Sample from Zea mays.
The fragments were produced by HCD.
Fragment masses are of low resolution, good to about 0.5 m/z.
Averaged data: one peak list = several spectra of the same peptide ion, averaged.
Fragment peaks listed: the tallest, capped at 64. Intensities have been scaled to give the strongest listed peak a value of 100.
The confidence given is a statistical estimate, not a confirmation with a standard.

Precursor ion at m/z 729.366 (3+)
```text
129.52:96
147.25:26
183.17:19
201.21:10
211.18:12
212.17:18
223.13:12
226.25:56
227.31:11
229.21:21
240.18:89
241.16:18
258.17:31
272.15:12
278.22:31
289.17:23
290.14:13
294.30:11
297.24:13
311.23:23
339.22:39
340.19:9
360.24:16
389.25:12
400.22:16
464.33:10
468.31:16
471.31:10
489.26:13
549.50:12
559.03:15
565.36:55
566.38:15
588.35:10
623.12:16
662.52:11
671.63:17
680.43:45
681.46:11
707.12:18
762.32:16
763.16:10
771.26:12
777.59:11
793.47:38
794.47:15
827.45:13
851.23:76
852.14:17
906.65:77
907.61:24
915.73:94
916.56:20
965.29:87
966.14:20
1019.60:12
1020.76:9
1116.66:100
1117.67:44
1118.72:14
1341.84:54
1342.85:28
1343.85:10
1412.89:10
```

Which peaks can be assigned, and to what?
147.25 is y1+, 240.18 is b2-H2O+, 258.17 is b2+, 278.22 is y2+, 339.22 is b3-H2O+, 389.25 is y3-H2O+, 464.33 is y4+, 468.31 is b4-H2O+, 559.03 is y10++, 565.36 is y5+, 566.38 is y5+ isotope, 623.12 is y11++, 671.63 is y12++, 680.43 is y6+, 681.46 is y6+ isotope, 707.12 is y13++, 771.26 is y14++, 793.47 is y7+, 794.47 is y7+ isotope, 827.45 is b7-H2O+, 851.23 is y15++, 906.65 is y8+, 907.61 is y8+ isotope, 915.73 is y16++, 965.29 is y17++, 1019.60 is y9+, 1116.66 is y10+, 1117.67 is y10+ isotope, 1341.84 is y12+, 1342.85 is y12+ isotope, 1412.89 is y13+

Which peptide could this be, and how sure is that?
EQVEC[Carbamidomethyl]QAPKPILLDTGEMK
Confidence: almost certain
Competing matches: none close

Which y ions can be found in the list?
y1, y2, y4, y5, y6, y7, y8, y9, y10, y11, y12, y13, y14, y15, y16 and y17.

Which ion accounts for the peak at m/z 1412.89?
The m/z 1412.89 peak is y13+, meaning the last 13 residues (APKPILLDTGEMK), charge 1+.

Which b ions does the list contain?
b2.

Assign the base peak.
m/z 1116.66 is labelled y10+, which refers to the last 10 residues (PILLDTGEMK), charge 1+.